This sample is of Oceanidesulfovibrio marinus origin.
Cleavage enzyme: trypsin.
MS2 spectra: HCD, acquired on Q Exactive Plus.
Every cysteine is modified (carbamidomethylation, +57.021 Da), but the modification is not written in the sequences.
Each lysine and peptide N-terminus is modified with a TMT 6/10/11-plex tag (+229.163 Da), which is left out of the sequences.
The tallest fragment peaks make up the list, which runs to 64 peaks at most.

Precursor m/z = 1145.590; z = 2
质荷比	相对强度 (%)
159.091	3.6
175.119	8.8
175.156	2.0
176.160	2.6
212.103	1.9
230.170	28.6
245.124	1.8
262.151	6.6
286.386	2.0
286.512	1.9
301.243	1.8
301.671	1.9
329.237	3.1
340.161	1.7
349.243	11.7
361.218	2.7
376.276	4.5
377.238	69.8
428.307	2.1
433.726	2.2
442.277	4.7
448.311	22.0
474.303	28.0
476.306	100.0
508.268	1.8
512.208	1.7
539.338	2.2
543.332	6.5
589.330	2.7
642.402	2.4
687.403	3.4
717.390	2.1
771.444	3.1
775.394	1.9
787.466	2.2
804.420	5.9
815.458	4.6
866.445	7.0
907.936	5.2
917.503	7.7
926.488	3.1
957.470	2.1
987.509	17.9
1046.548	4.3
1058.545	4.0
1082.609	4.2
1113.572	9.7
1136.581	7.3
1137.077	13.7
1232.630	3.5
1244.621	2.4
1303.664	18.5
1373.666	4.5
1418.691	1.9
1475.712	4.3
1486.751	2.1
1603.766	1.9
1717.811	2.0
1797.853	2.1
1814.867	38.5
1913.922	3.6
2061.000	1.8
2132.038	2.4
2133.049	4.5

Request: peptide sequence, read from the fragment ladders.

Converting the precursor at m/z 1145.590 (2+) to neutral mass gives 2289.165 Da.

From the C-terminus, the y series, with water plus one proton (19.018) as its origin:
y1 175.119: +156.101 = R
y2 262.151: +87.032 = S
y3 361.218: +99.067 = V
y4 474.303: +113.085 = L/I
y5 589.330: +115.027 = D
y6 717.390: +128.060 = Q
y7 804.420: +87.030 = S
y8 917.503: +113.083 = L/I
y9 1046.548: +129.045 = E
y10 1232.630: +186.082 = W
y11 1303.664: +71.034 = A
y12 1418.691: +115.027 = D
y13 1475.712: +57.021 = G
y14 1603.766: +128.054 = Q
y15 1717.811: +114.045 = N
y16 1814.867: +97.056 = P
y17 1913.922: +99.055 = V
Remaining mass between the last y ion and MH+: 376.25 = F with the terminal +229.16

b ladder, starting at 1.007 for a proton, read from the N-terminus:
b1 377.238: +376.231 = F with the terminal +229.16
b2 476.306: +99.068 = V
b4 687.403: +211.097 = a gap consistent with N + P
b5 815.458: +128.055 = Q
b7 987.509: +172.051 = a gap consistent with D + G
b8 1058.545: +71.036 = A
b9 1244.621: +186.076 = W
b10 1373.666: +129.045 = E
b11 1486.751: +113.085 = L/I

The spectrum is assigned to FVPNQGDAWELSQDLVSR, calculated mass 2289.159 Da. Note that the steps do not separate L from I.

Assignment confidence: 99%
Explained peaks: b2 at 476.306, b1 at 377.238, y16 at 1814.867, tag ion at 230.170, y4 at 474.303, a2 at 448.311, y11 at 1303.664, b7 at 987.509, parent-NH3 2+ at 1137.077, a1 at 349.243, y1 at 175.119, y8 at 917.503, parent-H2O 2+ at 1136.581, y2 at 262.151, y7 at 804.420, y16 2+ at 907.936, b5 at 815.458, b10 at 1373.666, y9 at 1046.548, y13 at 1475.712, b8 at 1058.545, y17 at 1913.922, imm W at 159.091, y10 at 1232.630, b4 at 687.403, y3 at 361.218, y5 at 589.330, b9 at 1244.621, a5 at 787.466, y17 2+ at 957.470, b11 at 1486.751, y16-NH3 at 1797.853, y6 at 717.390, y15 at 1717.811, y14 at 1603.766, internal PN at 212.103, y12 at 1418.691, y2-NH3 at 245.124, internal PNQGD at 512.208, internal PNQ at 340.161